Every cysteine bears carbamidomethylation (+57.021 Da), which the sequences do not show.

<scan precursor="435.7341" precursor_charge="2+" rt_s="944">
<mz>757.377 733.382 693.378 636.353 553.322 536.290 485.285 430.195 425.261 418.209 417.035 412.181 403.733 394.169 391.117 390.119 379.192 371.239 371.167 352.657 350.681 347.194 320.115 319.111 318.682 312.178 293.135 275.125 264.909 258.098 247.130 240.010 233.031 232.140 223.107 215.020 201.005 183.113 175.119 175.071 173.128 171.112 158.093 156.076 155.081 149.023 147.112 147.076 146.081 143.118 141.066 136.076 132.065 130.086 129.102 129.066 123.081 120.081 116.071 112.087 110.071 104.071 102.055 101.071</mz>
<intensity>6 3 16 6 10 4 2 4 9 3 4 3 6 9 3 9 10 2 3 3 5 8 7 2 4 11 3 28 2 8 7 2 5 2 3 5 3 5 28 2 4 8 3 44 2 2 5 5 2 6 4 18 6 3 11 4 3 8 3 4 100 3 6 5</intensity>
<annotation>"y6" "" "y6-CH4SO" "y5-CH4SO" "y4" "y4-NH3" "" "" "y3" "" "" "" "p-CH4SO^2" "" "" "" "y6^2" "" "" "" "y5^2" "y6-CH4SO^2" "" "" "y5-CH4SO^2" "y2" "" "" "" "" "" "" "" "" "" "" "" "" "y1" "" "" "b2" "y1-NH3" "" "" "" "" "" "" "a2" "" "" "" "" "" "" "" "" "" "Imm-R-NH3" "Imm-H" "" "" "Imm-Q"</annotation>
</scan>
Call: LGM[Oxidation]QLHR
Confidence: very high, 99%
Alternatives: none
PTMs: oxidation on M3
Chemical formula: C36H63N13O10S
Calculated monoisotopic mass: 869.4542 Da
Explained intensity: 48%
Backbone bonds with an ion: 6 of 6
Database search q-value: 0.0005
Observed mass: 869.454 Da
Stretches of unproven order: none

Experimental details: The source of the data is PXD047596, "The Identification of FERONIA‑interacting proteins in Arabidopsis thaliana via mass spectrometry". Organism of origin: Arabidopsis thaliana. Immunoprecipitated proteins on beads denatured in GdmCl, filter-aided trypsin digestion, C18 StageTip desalting; nanoLC C18 90 min gradient, Orbitrap data-dependent top-20 HCD MS/MS. Proteins were digested with trypsin. Setup: Q Exactive HF-X, HCD.